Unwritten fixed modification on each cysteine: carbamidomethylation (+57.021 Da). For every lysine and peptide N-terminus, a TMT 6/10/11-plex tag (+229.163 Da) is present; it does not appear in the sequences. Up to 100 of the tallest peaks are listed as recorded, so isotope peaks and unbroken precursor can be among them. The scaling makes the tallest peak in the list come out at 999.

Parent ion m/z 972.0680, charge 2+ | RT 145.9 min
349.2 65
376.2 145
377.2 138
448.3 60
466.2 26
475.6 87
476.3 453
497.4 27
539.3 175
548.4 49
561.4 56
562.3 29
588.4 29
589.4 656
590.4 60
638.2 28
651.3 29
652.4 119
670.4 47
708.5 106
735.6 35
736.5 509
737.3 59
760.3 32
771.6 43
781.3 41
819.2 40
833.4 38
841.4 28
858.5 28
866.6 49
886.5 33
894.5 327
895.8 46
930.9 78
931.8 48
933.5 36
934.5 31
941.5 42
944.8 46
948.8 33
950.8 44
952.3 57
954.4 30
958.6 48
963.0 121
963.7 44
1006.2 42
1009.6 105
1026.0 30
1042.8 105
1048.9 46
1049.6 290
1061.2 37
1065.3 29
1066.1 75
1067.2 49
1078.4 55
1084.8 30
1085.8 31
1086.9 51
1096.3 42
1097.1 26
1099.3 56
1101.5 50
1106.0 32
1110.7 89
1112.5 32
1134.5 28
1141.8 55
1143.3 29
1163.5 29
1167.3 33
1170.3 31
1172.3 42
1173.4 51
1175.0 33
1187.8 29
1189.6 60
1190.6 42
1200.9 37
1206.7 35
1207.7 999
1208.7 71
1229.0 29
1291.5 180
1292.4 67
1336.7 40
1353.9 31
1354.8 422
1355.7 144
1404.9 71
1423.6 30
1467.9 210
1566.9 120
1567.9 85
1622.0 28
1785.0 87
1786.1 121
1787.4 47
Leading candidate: FVIFPTDLEIYK
Confidence in the match: almost certain
PTMs: only the fixed ones; Elemental formula: C90[13C]8H149N15[15N]2O23; Monoisotopic mass: 1942.1221 Da; Share of listed intensity explained: 64%; Backbone bonds with an ion: 10 of 11; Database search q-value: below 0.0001; From protein: Protein mono-ADP-ribosyltransferase PARP9 (PARP9, Q8IXQ6); Species: Homo sapiens; Neutral mass: 1942.121 Da; Residues the ladder does not order: L8-E9
Marked peaks: 349.2 a1; 376.2 y1; 377.2 b1; 448.3 a2; 476.3 b2; 539.3 y2; 561.4 a3; 589.4 b3; 590.4 b3 isotope; 652.4 y3; 708.5 a4; 736.5 b4; 737.3 b4 isotope; 894.5 y5; 963.0 p-18^2; 1009.6 y6; 1049.6 b7; 1110.7 y7; 1189.6 y8-18; 1207.7 y8; 1208.7 y8 isotope; 1336.7 y9-18; 1354.8 y9; 1355.7 y9 isotope; 1404.9 b10; 1467.9 y10; 1566.9 y11; 1567.9 b11

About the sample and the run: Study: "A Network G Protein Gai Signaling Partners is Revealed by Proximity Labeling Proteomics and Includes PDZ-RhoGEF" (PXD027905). The sample was obtained from Homo sapiens. The sample was digested using trypsin. Mass spectrometer: Orbitrap Fusion. Fragmentation method: CID. Fragments were measured at unit resolution, so match them within 0.5 m/z.